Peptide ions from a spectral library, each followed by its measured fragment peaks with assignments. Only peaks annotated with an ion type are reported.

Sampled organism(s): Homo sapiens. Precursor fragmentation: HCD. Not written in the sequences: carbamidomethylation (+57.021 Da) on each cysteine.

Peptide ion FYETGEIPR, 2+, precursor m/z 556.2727
84.04   89 "imm E-18"
86.10   645 "imm L/I"
102.05   93 "imm E"
120.08   999 "imm F"
136.08   986 "imm Y"
175.12   61 "y1"
187.07   46 "internal GE"
255.14   158 "y2-17"
265.12   49 "internal YE-28"
272.17   182 "y2"
283.14   886 "a2"
293.11   62 "internal YE"
311.14   181 "b2"
385.25   96 "y3"
571.32   208 "y5"
672.37   488 "y6"
801.41   789 "y7"
964.47   166 "y8"
Estimated probability: 99%

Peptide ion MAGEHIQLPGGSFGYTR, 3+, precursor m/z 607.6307
101.07   244 "imm Q"
102.06   77 "imm E"
104.05   263 "imm M"
110.07   560 "imm H"
112.09   74 "imm R-17"
120.08   999 "imm F"
136.08   344 "imm Y"
175.09   136 "a2"
175.12   696 "y1"
471.23   212 "y9(2+)"
496.25   196 "y4"
526.21   134 "b5"
639.29   131 "b6"
643.32   75 "y5"
767.35   265 "b7"
787.37   186 "y7"
844.39   521 "y8"
880.43   166 "b8"
941.45   547 "y9"
Estimated probability: 99%

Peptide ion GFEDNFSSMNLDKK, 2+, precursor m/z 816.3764
120.08   572 "imm F"
129.10   265 "y1-18"
130.09   42 "y1-17"
147.11   138 "y1"
177.10   712 "a2"
205.10   475 "b2"
227.07   53 "internal ED-18"
230.08   51 "internal DN"
244.13   35 "internal DK"
245.08   39 "internal ED"
257.20   36 "y2-18"
275.21   381 "y2"
334.14   55 "b3"
377.15   37 "internal DNF"
390.24   189 "y3"
449.17   67 "b4"
503.32   35 "y4"
546.19   105 "b5-17"
592.30   121 "y10(2+)"
600.34   39 "y5-17"
617.37   147 "y5"
649.81   58 "y11(2+)"
693.26   123 "b6-17"
705.32   68 "y12-18(2+)"
705.82   137 "y12-17(2+)"
710.29   36 "b6"
714.33   123 "y12(2+)"
748.40   167 "y6"
807.37   114 "precursor-18(2+)"
807.86   227 "precursor-17(2+)"
835.44   335 "y7"
922.47   999 "y8"
1069.54   300 "y9"
1183.59   181 "y10"
1281.58   57 "y11-17"
1298.62   138 "y11"
1427.64   72 "y12"
Estimated probability: 99%